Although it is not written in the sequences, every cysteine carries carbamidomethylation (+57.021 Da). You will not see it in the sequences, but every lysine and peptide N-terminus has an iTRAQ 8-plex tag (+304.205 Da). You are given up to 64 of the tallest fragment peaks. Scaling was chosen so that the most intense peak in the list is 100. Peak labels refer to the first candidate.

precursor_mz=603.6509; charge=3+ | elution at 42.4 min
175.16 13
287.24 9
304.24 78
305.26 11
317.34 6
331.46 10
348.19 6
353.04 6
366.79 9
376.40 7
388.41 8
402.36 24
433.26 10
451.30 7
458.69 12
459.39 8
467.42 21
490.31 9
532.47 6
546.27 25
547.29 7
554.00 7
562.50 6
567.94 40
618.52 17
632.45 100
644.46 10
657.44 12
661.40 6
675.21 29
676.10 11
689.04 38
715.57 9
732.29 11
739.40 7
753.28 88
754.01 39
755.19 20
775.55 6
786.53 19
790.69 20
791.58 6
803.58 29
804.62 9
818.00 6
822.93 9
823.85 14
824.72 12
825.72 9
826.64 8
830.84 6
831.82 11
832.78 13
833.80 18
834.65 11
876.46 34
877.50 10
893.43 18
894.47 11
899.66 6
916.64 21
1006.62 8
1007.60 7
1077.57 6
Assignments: 175.16 (y1+); 304.24 (y2+); 433.26 (y3+); 546.27 (y4+); 675.21 (y5+); 893.43 (y6+); 1006.62 (y7+); 1077.57 (y8+); 376.40 (b1+); 532.47 (b2+); 661.40 (b3+); 331.46 (b3++); 732.29 (b4+); 366.79 (b4++); 803.58 (b5+); 402.36 (b5++); 916.64 (b6+); 458.69 (b6++); 567.94 (b7++); 632.45 (b8++); 689.04 (b9++); 753.28 (b10++); 818.00 (b11++); 287.24 (y2-NH3+); 657.44 (y5-H2O+); 644.46 (b3-NH3+); 786.53 (b5-NH3+); 348.19 (a1+); 775.55 (a5+); 547.29 (y4+ M+1); 676.10 (y5+ M+1); 804.62 (b5+ M+1); 894.47 (y6+ M+1)
Top candidate: AREAAIW(diox)ELEER (probable, 90%)
Matched intensity: 65% | Bond coverage: 11 of 11 | Precursor neutral mass: 1807.931 Da | Order not shown by the fragments: none

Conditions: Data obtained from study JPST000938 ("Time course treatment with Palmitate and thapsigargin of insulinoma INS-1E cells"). The origin of the sample is Rattus rattus. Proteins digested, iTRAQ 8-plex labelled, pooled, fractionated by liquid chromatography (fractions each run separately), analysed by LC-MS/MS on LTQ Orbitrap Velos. Peptides were produced with trypsin as the protease. Run on LTQ Orbitrap Velos, fragmented with CID. Fragment m/z values are accurate only to about 0.5.